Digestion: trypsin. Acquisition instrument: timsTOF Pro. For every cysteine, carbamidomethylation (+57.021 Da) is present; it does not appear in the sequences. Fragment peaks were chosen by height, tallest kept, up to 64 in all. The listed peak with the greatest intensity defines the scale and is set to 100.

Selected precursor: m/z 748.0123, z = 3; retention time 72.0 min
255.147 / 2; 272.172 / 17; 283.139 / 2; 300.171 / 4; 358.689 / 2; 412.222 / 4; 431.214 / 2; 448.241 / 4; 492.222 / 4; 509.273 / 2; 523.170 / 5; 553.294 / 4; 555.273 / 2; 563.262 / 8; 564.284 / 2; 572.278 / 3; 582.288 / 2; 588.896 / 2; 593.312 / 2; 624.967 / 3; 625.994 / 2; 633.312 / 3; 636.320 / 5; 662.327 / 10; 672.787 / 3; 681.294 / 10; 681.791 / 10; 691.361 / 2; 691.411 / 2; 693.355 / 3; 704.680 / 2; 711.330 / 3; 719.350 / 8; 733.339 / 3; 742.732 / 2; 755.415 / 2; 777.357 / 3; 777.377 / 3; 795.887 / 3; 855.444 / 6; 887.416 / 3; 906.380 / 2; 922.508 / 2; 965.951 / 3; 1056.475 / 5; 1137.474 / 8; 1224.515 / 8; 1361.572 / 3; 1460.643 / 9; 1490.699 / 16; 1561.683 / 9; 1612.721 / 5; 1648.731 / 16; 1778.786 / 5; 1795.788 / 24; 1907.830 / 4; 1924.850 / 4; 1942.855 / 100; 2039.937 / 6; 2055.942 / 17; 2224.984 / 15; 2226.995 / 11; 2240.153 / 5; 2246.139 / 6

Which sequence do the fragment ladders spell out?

The 3+ precursor at m/z 748.0123 corresponds to a neutral mass of 2241.015 Da.

Take water plus a proton (19.018) as the start and read the y series from the C-terminus:
y(n) 492.222: +473.204 = an open gap
y(n) 563.262: +71.040 = A
y(n) 662.327: +99.065 = V
y(n) 777.357: +115.030 = D
y(n) 1137.474: +360.117 = an open gap
y(n) 1224.515: +87.041 = S
y(n) 1361.572: +137.057 = H
y(n) 1460.643: +99.071 = V
y(n) 1561.683: +101.040 = T
y(n) 1648.731: +87.048 = S
y(n) 1795.788: +147.057 = F
y(n) 1942.855: +147.067 = F
y(n) 2055.942: +113.087 = L/I
Last y -> MH+ (whole peptide): 186.08 = W

These steps get as far as WLFFSTVHS[360.117 Da]DVA[473.204 Da], leaving the gaps open. L = Leu or Ile.

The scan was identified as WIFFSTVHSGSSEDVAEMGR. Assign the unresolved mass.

Gap 360.117 -> GSSE (360.128)
Gap 473.204 -> EMGR (473.206)
Whole peptide: calculated 2241.016 Da, measured 2241.015.

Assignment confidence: confident
Fragment ions:
492.222  y_4
563.262  y_5
662.327  y_6
777.357  y_7
1137.474  y_11
1224.515  y_12
1361.572  y_13
681.294  y_13^2+
1460.643  y_14
1561.683  y_15
1648.731  y_16
1795.788  y_17
1942.855  y_18
2055.942  y_19
300.171  b_2
733.339  b_13^2+
1924.850  y_18-18
272.172  a_2
681.791  y_13^2+ isotope